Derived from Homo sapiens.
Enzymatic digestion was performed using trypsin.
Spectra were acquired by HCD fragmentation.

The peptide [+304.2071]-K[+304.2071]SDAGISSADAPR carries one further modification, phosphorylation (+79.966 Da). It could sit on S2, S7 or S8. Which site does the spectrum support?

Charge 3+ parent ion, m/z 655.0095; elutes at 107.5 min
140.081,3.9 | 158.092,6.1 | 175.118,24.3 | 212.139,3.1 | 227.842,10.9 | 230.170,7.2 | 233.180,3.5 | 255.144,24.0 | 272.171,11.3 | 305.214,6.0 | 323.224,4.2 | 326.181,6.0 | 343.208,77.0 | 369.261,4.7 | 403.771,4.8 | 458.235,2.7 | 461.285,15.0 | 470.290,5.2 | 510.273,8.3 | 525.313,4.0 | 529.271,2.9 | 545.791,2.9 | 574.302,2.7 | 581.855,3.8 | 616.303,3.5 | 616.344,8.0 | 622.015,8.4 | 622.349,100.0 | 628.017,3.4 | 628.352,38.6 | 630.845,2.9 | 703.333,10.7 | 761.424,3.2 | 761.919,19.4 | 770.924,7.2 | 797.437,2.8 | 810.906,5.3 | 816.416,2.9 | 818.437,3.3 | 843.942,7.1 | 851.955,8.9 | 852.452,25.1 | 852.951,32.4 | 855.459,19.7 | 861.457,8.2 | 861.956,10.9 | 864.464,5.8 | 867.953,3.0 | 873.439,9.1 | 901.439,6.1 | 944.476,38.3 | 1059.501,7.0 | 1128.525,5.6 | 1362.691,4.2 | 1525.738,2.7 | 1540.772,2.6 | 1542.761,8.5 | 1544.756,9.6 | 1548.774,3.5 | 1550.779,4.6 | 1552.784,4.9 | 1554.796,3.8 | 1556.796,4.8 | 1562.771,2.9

The modification is on S2: [+304.2071]-K[+304.2071]S[+79.9663]DAGISSADAPR. When tested against y7 at 703.333, y9 at 873.439 and y10 at 944.476, the placement at S2 holds and the placement at S7 does not. y7 at 703.333, y9 at 873.439 and y10 at 944.476 can be matched with the modification on S2, but not with it on S8.

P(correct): 99%
Ion assignments: 158.092 y1-NH3, 175.118 y1, 255.144 y2-NH3, 272.171 y2, 305.214 whole tag, 326.181 y3-NH3, 343.208 y3, 369.261 b1++, 403.771 b2-H3PO4++, 458.235 y4, 461.285 b3-H3PO4++, 510.273 b3++, 525.313 b5-H3PO4++, 529.271 y5, 545.791 b4++, 574.302 b5++, 581.855 b6-H3PO4++, 616.303 y6, 622.349 precursor-H3PO4+++, 630.845 b6++, 703.333 y7, 761.919 b10-H3PO4++, 797.437 b11-H3PO4++, 810.906 b10++, 816.416 y8, 873.439 y9, 944.476 y10, 1059.501 y11, 1128.525 y12-H3PO4